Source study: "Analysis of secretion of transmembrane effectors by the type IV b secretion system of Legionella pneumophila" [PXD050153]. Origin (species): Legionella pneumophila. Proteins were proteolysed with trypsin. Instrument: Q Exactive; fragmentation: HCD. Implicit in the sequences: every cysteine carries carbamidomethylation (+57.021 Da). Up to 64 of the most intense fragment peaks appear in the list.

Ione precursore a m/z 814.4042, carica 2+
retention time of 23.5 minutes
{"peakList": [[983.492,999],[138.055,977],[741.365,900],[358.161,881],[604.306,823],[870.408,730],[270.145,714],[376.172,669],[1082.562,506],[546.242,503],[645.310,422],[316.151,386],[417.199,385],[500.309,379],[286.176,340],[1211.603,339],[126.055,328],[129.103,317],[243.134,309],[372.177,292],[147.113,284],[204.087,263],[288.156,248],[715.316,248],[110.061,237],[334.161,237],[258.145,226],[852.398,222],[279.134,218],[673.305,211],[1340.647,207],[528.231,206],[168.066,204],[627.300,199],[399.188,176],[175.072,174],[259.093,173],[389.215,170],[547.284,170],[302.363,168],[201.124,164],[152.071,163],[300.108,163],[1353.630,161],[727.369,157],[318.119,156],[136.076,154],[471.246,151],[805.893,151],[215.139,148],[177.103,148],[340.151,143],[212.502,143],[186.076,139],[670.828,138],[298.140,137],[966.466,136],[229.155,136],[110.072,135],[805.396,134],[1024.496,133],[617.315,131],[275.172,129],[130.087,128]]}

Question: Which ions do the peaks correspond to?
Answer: 110.07 = Imm-H, 129.10 = y1-H2O, 130.09 = y1-NH3, 147.11 = y1, 175.07 = b2, 201.12 = internal SL, 215.14 = internal LE-CO, 243.13 = internal LE, 258.15 = y2-NH3, 259.09 = internal EE, 270.15 = b3-H2O, 275.17 = y2, 288.16 = b3, 340.15 = internal EEV-H2O, 358.16 = internal EEV, 372.18 = internal LEE, 389.22 = y3, 399.19 = b4-H2O, 417.20 = b4, 471.25 = internal LEEV, 528.23 = b5-H2O, 546.24 = b5, 547.28 = y5, 604.31 = y6, 617.32 = a6, 627.30 = b6-H2O, 645.31 = b6, 670.83 = y12 2+, 727.37 = y13 2+, 741.37 = y7, 805.40 = prec-H2O 2+, 805.89 = prec-NH3 2+, 852.40 = y8-H2O, 870.41 = y8, 966.47 = y9-NH3, 983.49 = y9, 1024.50 = b9, 1082.56 = y10, 1211.60 = y11, 1340.65 = y12, 1353.63 = b13

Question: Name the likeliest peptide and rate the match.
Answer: SSLEEVIEHGSANQK - 0.99

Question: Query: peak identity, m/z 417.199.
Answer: Identity of m/z 417.199: b4 - the first 4 residues (SSLE), charge 1+.

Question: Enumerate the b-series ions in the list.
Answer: b2, b3, b4, b5, b6, b9 and b13.

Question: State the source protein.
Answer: Pilus assembly protein FimV (O6C86_06770, A0AAP3HD63), residues 872 to 886 (shared; other genes: 3).

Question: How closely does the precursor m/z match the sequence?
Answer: +5.5 ppm, based on a calculated m/z of 814.3997.